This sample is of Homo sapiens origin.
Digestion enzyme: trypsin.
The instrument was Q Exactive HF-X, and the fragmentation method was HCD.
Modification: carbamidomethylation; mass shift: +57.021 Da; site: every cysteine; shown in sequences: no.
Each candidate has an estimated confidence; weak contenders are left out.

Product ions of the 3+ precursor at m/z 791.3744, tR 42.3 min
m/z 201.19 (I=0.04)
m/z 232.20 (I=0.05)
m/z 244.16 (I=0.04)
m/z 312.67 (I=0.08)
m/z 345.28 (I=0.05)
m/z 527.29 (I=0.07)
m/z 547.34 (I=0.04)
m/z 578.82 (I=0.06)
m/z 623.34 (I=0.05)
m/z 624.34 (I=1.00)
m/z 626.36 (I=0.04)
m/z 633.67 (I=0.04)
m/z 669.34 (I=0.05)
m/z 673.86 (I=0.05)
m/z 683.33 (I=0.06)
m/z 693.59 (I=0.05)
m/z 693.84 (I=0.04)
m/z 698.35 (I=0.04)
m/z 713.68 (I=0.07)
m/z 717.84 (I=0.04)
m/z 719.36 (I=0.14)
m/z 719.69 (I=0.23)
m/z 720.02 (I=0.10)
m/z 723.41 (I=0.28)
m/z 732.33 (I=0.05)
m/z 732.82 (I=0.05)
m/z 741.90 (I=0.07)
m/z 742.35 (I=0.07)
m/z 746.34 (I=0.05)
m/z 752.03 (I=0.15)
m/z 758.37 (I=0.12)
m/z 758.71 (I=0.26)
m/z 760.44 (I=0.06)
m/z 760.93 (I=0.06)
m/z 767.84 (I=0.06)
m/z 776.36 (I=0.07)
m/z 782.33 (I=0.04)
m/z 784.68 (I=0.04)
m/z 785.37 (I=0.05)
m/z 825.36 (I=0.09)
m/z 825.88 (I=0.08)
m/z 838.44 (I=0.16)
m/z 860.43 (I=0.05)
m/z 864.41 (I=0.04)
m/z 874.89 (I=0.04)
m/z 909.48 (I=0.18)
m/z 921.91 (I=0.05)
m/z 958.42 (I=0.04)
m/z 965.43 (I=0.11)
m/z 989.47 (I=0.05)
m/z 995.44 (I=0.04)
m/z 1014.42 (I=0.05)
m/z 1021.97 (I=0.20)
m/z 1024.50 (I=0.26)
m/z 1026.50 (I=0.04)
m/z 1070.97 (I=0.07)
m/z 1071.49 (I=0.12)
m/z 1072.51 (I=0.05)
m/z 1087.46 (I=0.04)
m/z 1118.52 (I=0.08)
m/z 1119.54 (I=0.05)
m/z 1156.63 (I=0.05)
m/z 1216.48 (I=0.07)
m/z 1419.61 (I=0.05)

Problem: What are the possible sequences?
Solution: {"K[Label:2H(4)]VLSDS[Phospho]EDEEK[Label:2H(4)]DADVPGTSTR[Label:13C(6)]": 0.99}

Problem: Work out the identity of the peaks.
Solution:
527.29,y5
624.34,y6
312.67,y6 2+
723.41,y7
838.44,y8
909.48,y9
1024.50,y10
1156.63,y11
578.82,y11 2+
1014.42,y18 2+
1070.97,y19 2+
232.20,b2
345.28,b3
547.34,b5
958.42,b8
1087.46,b9
1216.48,b10
732.33,b12 2+
767.84,b13 2+
825.36,b14 2+
874.89,b15 2+
864.41,y16-H3PO4 2+
921.91,y17-H3PO4 2+
965.43,y18-H3PO4 2+
1021.97,y19-H3PO4 2+
1071.49,y20-H3PO4 2+
860.43,b8-H3PO4
989.47,b9-H3PO4
1118.52,b10-H3PO4
683.33,b12-H3PO4 2+
776.36,b14-H3PO4 2+
758.71,p-H3PO4 3+
785.37,p-H2O 3+

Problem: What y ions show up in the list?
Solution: y5, y6, y7, y8, y9, y10, y11, y18 and y19.

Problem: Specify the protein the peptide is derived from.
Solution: PH-interacting protein (PHIP, Q8WWQ0), residues 1278 to 1298.